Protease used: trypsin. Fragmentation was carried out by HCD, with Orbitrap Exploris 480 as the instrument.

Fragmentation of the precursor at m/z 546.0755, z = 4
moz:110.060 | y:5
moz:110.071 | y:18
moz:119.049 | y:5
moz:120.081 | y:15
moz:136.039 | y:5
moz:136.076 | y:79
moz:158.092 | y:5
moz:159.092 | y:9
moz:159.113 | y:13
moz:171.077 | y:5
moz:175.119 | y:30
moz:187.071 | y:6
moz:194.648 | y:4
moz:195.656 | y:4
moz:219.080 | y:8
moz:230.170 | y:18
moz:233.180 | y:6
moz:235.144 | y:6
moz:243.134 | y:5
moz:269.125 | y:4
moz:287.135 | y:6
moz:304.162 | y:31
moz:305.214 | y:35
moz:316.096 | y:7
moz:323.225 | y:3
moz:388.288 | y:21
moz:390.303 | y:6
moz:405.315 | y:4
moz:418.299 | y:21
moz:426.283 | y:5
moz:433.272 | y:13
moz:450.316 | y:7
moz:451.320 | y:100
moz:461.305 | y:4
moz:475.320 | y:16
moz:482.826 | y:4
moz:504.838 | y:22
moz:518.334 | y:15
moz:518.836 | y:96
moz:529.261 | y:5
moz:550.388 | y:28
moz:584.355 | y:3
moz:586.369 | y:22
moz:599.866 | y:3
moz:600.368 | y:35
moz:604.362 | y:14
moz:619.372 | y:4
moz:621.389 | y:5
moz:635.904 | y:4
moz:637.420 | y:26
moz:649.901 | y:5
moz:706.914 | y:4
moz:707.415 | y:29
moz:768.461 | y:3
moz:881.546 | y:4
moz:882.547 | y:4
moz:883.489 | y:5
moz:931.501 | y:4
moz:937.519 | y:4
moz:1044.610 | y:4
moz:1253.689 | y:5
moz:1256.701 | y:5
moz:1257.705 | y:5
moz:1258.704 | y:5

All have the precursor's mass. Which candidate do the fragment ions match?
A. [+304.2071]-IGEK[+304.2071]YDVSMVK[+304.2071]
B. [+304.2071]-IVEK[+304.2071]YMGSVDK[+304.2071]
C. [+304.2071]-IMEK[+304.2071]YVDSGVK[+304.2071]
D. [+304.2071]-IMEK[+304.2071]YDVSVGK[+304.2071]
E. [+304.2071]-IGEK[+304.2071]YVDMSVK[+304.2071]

E, peptide [+304.2071]-IGEK[+304.2071]YVDMSVK[+304.2071].

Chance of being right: 99%
Matched peaks: 136.076 -> imm(Y); 187.071 -> int. GE; 219.080 -> int. MS; 305.214 -> tag ion; 390.303 -> a1+; 418.299 -> b1+; 451.320 -> y1+; 475.320 -> b2+; 518.836 -> b4++; 550.388 -> y2+; 600.368 -> b5++; 604.362 -> b3+; 619.372 -> int. GEK[+304.2071]; 637.420 -> y3+; 649.901 -> b6++; 707.415 -> b7++; 768.461 -> y4+; 883.489 -> y5+